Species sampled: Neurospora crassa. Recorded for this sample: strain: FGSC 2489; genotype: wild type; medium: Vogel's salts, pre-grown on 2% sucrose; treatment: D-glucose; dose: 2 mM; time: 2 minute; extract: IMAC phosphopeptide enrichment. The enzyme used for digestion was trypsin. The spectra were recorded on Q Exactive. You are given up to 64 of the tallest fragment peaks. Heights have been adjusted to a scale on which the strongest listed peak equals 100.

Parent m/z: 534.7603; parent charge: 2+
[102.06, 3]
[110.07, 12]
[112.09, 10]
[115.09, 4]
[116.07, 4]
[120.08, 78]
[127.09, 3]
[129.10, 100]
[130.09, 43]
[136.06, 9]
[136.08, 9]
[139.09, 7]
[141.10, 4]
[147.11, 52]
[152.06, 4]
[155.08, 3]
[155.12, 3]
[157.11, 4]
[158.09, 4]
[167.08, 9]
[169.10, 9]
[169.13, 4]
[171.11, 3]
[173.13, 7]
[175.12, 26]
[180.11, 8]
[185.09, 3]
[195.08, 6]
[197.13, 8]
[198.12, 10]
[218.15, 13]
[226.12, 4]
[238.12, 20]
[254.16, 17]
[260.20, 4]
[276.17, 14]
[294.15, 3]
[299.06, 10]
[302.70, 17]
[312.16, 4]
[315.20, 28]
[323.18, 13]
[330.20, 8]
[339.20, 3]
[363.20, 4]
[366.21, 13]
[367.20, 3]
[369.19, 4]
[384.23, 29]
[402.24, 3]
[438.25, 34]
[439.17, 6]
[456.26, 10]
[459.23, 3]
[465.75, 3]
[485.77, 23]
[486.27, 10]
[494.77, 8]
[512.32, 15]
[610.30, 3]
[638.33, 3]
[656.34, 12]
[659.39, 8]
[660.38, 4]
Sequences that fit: {"[Gln->pyro-Glu]-QSLFKS[Phospho]PAK": 0.99}
Mods: cyclisation to pyroglutamate on the N-terminus and phosphorylation on S6; Chemical formula: C46H74N11O16P; Precursor mass error: +0.7 ppm; Explained intensity: 52%; Bond coverage: 5 of 8; Protein match: Erythromycin esterase (NCU00222, U9W362); Organism: Neurospora crassa; Precursor neutral mass: 1067.506 Da; Order taken from the database: Q1-L3, K5-S6
What each peak is:
129.10 → y1-H2O
120.08 → immonium F
147.11 → y1
130.09 → y1-NH3
384.23 → y4-H3PO4
315.20 → y3
485.77 → p-H3PO4++
512.32 → y5-H3PO4
218.15 → y2
656.34 → b6-H3PO4
330.20 → y6-H3PO4++
659.39 → y6-H3PO4
312.16 → b3
294.15 → b3-H2O
459.23 → b4
610.30 → y5